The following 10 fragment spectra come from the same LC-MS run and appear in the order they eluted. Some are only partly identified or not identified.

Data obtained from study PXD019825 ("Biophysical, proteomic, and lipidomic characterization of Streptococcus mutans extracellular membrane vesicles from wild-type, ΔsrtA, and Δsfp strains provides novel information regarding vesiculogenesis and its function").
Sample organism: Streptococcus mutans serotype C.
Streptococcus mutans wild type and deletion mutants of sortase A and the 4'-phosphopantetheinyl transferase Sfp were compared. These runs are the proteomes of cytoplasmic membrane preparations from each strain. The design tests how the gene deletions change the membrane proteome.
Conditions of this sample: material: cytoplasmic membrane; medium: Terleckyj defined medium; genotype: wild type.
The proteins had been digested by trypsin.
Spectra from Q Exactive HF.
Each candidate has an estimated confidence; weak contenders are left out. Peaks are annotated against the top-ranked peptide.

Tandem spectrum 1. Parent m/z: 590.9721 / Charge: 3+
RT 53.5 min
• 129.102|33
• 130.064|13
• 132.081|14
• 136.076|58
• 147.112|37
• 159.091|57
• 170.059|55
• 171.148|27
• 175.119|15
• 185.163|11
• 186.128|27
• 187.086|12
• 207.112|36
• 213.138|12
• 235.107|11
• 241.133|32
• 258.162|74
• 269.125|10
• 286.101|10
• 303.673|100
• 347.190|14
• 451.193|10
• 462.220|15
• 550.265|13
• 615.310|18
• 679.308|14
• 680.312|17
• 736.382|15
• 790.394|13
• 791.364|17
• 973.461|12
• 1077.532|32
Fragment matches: 147.112 (y_1 +K), 347.190 (y_3 +AE), 462.220 (y_4 +N(deam)), 790.394 (y_7 +TNL), 1077.532 (y_10 +STV), 129.102 (y_1-H2O), 258.162 (a_2), 159.091 (imm(W))
Rank 1: WVLTGHSTVTNLN(deam)AEK
Probability correct: 85%
Competing matches: WVLTGHSTVTN(deam)LNAEK - 5%
Localization is not certain.

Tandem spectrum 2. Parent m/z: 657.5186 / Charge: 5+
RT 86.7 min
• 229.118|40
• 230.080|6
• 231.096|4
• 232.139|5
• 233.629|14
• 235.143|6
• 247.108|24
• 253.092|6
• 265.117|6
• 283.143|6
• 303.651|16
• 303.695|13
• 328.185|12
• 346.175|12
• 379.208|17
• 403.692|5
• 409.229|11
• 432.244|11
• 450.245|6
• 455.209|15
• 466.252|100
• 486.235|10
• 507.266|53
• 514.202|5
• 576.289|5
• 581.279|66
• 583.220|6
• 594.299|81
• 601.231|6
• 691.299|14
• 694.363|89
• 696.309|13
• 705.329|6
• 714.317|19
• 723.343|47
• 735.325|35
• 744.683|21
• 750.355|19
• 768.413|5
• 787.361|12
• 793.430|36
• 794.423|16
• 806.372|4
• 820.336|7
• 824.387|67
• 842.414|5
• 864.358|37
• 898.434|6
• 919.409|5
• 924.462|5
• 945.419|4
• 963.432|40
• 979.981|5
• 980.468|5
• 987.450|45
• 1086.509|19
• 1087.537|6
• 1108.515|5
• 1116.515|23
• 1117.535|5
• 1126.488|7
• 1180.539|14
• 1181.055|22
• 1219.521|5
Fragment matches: 409.229 (y_3 +PHR), 466.252 (y_4 +G), 233.629 (y_4 2+), 581.279 (y_5 +D), 694.363 (y_6 +L), 793.430 (y_7 +V), 924.462 (y_8 +M), 253.092 (b_2 +HD), 514.202 (b_4 +NF), 601.231 (b_5 +S), 714.317 (b_6 +I), 842.414 (b_7 +K), 486.235 (b_8 2+ +E), 898.434 (b_16 2+), 979.981 (b_17 2+ +Y), 1116.515 (b_20 2+ +TGD), 744.683 (b_20 3+), 1180.539 (b_21 2+ +Q), 787.361 (b_21 3+), 583.220 (b_5-H2O), 696.309 (b_6-H2O), 328.185 (int VLD)
Rank 1: HDNFSIKEGLMTTIHAYTGDQMVLDGPHR
Probability correct: 99%
Competing matches: none

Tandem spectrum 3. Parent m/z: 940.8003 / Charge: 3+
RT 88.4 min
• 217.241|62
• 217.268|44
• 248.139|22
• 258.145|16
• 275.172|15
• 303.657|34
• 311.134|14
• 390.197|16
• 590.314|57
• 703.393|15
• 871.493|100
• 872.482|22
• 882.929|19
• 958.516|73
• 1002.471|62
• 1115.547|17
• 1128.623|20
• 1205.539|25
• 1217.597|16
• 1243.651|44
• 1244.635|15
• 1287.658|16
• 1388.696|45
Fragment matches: 275.172 (y_2 +QK), 390.197 (y_3 +D), 590.314 (y_5 +SI), 703.393 (y_6 +I), 871.493 (y_8 +PA), 958.516 (y_9 +S), 1128.623 (y_11 +GL), 1243.651 (y_12 +D), 1115.547 (b_21 2+), 258.145 (y_2-NH3), 248.139 (a_2)
Rank 1: QFLGNM(ox)DKPDVDSIDGLSPAISIDQK selected as M+1
Probability correct: 85%
Competing matches: none

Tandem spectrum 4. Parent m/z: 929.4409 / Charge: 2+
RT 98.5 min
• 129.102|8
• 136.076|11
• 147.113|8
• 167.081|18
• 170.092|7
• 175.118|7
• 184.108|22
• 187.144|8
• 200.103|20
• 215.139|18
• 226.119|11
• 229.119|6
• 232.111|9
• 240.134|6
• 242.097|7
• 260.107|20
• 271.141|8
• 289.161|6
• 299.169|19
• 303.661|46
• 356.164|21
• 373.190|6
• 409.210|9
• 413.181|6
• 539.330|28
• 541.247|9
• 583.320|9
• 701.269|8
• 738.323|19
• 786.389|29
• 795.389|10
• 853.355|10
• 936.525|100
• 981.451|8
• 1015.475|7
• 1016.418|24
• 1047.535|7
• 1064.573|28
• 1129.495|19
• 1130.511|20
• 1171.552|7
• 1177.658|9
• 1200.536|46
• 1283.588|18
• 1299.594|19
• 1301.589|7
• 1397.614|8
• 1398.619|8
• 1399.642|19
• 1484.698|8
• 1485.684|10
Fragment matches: 147.113 (y_1 +K), 409.210 (y_3 +FD), 738.323 (y_6 +VDD), 853.355 (y_7 +D), 1016.418 (y_8 +Y), 1129.495 (y_9 +L), 1200.536 (y_10 +A), 1299.594 (y_11 +V), 1484.698 (y_13 +GQ), 260.107 (b_2 +QM), 373.190 (b_3 +L), 129.102 (y_1-H2O), 242.097 (b_2-H2O), 356.164 (b_3-NH3), 413.181 (b_4-NH3), 541.247 (b_5-NH3), 232.111 (a_2), 299.169 (int LGQ), 136.076 (imm(Y))
Rank 1: QMLGQVALYDVDDFDK selected as M+1
Probability correct: 99%
Competing matches: none

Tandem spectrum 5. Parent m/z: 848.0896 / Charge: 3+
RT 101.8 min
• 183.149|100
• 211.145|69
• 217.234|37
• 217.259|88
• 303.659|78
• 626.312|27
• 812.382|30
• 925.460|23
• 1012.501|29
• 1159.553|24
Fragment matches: 626.312 (y_6), 812.382 (y_8 +AN(deam)), 925.460 (y_9 +L), 1012.501 (y_10 +S), 1159.553 (y_11 +F), 211.145 (b_2 +IP), 183.149 (a_2)
Rank 1: IPIFGIC(cam)M(ox)GHQLFSLAN(deam)GASTYK
Probability correct: 85%
Competing matches: none

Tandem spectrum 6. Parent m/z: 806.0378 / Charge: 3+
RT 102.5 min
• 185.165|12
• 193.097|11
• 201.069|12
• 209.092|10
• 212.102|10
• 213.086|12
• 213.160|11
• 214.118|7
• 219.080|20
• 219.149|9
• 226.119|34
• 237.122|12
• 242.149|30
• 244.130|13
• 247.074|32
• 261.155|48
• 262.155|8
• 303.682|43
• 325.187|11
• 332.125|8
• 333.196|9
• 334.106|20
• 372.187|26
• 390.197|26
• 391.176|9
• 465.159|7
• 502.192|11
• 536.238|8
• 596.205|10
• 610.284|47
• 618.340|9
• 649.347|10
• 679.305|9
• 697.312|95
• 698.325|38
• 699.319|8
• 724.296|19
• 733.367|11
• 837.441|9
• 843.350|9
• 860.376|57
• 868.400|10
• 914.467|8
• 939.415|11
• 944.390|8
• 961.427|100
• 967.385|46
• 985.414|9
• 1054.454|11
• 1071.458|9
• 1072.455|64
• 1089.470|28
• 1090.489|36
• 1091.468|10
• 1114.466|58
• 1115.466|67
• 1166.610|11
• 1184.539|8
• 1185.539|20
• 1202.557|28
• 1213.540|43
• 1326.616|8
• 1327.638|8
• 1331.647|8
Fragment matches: 261.155 (y_2 +NK), 390.197 (y_3 +E), 610.284 (y_5 +GY), 697.312 (y_6 +S), 860.376 (y_7 +Y), 961.427 (y_8 +T), 1089.470 (y_9 +Q), 1202.557 (y_10 +L), 247.074 (b_2 +MD), 334.106 (b_3 +S), 596.205 (b_5 +FD), 724.296 (b_6 +K), 967.385 (b_8 +GW), 1114.466 (b_9 +F), 1213.540 (b_10 +V), 1326.616 (b_11 +L), 244.130 (y_2-NH3), 372.187 (y_3-H2O), 536.238 (y_4-NH3), 679.305 (y_6-H2O), 843.350 (y_7-NH3), 944.390 (y_8-NH3), 1071.458 (y_9-H2O), 1072.455 (y_9-NH3), 1184.539 (y_10-H2O), 1185.539 (y_10-NH3), 219.080 (a_2), 185.165 (int VL-CO), 213.160 (int VL), 242.149 (int LQ), 391.176 (int GWF), 465.159 (int DSFD), 1115.466 (b_9 isotope)
Rank 1: MDSFDKGWFVLQTYSGYENK selected as M+1
Probability correct: 99%
Competing matches: none

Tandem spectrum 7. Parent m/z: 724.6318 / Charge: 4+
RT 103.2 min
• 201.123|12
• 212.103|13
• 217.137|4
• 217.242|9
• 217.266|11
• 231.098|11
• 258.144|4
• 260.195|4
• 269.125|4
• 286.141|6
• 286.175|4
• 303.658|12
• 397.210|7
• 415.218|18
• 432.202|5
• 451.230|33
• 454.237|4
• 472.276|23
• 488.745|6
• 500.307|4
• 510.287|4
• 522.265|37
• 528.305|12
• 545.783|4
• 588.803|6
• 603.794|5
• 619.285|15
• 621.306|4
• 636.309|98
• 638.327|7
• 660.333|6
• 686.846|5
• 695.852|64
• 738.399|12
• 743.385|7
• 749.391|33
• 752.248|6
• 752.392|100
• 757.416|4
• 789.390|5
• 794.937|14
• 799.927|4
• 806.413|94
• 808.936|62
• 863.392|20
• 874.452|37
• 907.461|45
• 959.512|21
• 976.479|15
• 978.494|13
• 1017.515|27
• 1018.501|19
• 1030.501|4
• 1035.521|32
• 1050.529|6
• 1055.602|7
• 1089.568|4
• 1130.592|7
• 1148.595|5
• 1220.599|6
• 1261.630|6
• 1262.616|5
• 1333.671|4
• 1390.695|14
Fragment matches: 451.230 (y_3 +FER), 522.265 (y_4 +A), 636.309 (y_5 +N), 749.391 (y_6 +L), 806.413 (y_7 +G), 907.461 (y_8 +T), 454.237 (y_8 2+), 978.494 (y_9 +A), 1035.521 (y_10 +G), 1148.595 (y_11 +L), 286.175 (b_3 +LAT), 415.218 (b_4 +E), 528.305 (b_5 +I), 588.803 (b_10 2+), 1390.695 (b_12 +VD), 695.852 (b_12 2+), 752.392 (b_13 2+ +L), 808.936 (b_14 2+ +I), 874.452 (b_15 2+ +M), 959.512 (b_17 2+ +LG), 1130.592 (b_21 2+), 619.285 (y_5-NH3), 789.390 (y_7-NH3), 1017.515 (y_10-H2O), 1018.501 (y_10-NH3), 1261.630 (y_12-H2O), 1262.616 (y_12-NH3), 397.210 (b_4-H2O), 510.287 (b_5-H2O), 686.846 (b_12-H2O 2+), 743.385 (b_13-H2O 2+), 799.927 (b_14-H2O 2+), 500.307 (a_5), 231.098 (int TE)
Rank 1: LATEIPEREHVDLIMLGATGLNAFER
Probability correct: 99%
Competing matches: none

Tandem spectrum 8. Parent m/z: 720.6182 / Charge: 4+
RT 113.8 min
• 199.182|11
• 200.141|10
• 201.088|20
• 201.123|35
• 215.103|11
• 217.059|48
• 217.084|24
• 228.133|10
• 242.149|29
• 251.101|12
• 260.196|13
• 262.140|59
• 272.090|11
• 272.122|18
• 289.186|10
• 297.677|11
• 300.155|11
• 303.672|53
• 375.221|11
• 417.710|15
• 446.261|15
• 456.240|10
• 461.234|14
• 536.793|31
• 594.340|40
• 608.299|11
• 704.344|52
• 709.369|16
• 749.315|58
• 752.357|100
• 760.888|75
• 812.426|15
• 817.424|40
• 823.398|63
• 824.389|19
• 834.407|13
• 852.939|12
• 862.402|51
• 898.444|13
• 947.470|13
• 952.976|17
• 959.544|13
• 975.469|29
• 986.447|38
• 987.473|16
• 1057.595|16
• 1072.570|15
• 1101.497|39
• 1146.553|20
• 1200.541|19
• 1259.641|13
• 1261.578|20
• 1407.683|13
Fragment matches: 262.140 (y_2 +DK), 375.221 (y_3 +I), 446.261 (y_4 +A), 1072.570 (y_9), 536.793 (y_9 2+), 1407.683 (y_12 +GYD), 704.344 (y_12 2+), 760.888 (y_13 2+ +I), 817.424 (y_14 2+ +L), 852.939 (y_15 2+ +A), 952.976 (y_17 2+ +AE), 749.315 (b_7), 862.402 (b_8 +I), 975.469 (b_9 +I), 834.407 (a_8), 272.122 (int AEA), 300.155 (int AID)
Rank 1: AVDNVNNIIAEALIGYDVRDQQAIDK with a sodium ion in place of a proton (+21.982 Da) (unlocalised)
Probability correct: 40%
Competing matches: none

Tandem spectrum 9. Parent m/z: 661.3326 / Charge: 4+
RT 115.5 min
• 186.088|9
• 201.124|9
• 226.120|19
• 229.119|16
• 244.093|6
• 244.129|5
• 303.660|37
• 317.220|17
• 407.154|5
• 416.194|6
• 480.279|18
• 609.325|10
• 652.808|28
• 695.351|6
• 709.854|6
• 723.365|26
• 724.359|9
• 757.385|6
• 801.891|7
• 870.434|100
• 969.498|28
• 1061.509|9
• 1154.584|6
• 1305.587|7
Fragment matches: 317.220 (y_3 +GIK), 480.279 (y_4 +Y), 609.325 (y_5 +E), 723.365 (y_6 +N), 870.434 (y_7 +F), 969.498 (y_8 +V), 1154.584 (y_10 +NA), 244.129 (b_2 +DK), 757.385 (b_7), 652.808 (b_12 2+), 801.891 (b_15 2+ +LAN), 226.120 (b_2-H2O), 186.088 (int AN), 201.124 (int DI-CO), 229.119 (int DI), 244.093 (int NE), 407.154 (int NEY)
Rank 1: DKN(deam)GKNVGFDIDLANAVFNEYGIK
Probability correct: 70%
Competing matches: DKNGKN(deam)VGFDIDLANAVFNEYGIK - 15%
Localization is not certain.

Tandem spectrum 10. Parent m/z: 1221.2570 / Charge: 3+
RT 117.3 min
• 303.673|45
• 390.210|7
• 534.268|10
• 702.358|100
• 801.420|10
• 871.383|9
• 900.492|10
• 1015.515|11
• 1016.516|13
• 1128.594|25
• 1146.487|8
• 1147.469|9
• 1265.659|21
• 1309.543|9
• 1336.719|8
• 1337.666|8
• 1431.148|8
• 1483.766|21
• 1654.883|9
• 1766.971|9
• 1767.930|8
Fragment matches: 390.210 (y_3 +GWK), 534.268 (y_5 +GS), 702.358 (y_7 +PA), 801.420 (y_8 +V), 900.492 (y_9 +V), 1015.515 (y_10 +D), 1128.594 (y_11 +L), 1265.659 (y_12 +H), 1336.719 (y_13 +A), 1483.766 (y_14 +F), 1766.971 (y_17 +LGI), 1146.487 (b_10), 1309.543 (b_11 +Y), 1016.516 (y_10 isotope)
Rank 1: NVNNYAGHFEYGQGDEVLGIFAHLDVVPAGSGWK selected as M+1
Probability correct: 80%
Competing matches: none